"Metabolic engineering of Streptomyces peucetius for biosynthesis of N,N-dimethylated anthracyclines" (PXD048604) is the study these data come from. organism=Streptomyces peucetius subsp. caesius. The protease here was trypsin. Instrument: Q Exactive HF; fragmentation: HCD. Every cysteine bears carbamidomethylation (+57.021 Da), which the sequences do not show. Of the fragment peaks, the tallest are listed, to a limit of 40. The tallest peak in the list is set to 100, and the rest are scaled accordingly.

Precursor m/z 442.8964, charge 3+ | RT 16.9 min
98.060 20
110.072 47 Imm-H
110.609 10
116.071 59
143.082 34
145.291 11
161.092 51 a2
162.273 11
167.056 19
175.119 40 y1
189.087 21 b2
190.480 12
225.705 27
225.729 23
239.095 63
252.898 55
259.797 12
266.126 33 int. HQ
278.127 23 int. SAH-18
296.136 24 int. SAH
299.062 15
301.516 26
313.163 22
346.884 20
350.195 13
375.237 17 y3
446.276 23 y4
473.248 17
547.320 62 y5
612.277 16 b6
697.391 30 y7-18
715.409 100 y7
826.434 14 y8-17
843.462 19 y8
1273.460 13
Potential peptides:
1. STSAHQPATATVR [99%]
Monoisotopic mass: 1325.6688 Da
Precursor mass error: -1.1 ppm
Share of listed intensity explained: 52%
Cleavages seen: 7 of 12
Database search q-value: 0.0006
Precursor neutral mass: 1325.667 Da